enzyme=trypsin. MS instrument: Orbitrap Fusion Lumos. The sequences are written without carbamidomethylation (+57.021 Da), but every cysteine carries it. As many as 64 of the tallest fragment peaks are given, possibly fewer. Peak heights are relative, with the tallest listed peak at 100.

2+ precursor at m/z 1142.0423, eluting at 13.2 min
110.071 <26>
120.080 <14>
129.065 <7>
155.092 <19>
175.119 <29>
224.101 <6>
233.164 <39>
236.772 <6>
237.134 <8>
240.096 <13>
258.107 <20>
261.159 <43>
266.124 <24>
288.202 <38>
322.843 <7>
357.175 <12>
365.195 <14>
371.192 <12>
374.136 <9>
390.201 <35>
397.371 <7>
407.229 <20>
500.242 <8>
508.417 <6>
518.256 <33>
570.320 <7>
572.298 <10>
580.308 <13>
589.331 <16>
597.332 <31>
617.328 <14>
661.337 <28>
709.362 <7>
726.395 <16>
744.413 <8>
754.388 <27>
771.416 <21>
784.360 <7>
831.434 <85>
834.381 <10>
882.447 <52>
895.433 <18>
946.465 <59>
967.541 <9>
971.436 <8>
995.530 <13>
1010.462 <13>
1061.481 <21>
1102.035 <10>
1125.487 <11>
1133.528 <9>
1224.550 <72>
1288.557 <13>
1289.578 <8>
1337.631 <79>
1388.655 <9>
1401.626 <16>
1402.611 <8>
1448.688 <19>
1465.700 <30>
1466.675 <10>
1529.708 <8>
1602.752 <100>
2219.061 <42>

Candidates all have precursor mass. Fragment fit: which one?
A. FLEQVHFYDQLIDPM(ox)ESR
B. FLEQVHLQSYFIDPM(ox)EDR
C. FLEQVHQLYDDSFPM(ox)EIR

Candidate C: FLEQVHQLYDDSFPM(ox)EIR. Count the b and y ions that match: 7 for A, 9 for B and 17 for C.

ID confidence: firm
Fragment ions: y1 (175.119), y2 (288.202), y5 (661.337), y7 (895.433), y8 (1010.462), y9 (1125.487), y10 (1288.557), y11 (1401.626), y12 (1529.708), b2 (261.159), b3 (390.201), b4 (518.256), b5 (617.328), b6 (754.388), b7 (882.447), b8 (995.530), b11 (1388.655), y5-CH4SO (597.332), y7-CH4SO (831.434), y8-CH4SO (946.465), y10-CH4SO (1224.550), y11-CH4SO (1337.631), y12-CH4SO (1465.700), y13-CH4SO (1602.752), a2 (233.164), a5 (589.331), a6 (726.395), a8 (967.541), precursor-NH3(2+) (1133.528), EQV internal (357.175), QVH internal (365.195), LEQ internal (371.192), PM(ox)E internal (374.136), imm(H) (110.071), imm(F) (120.080)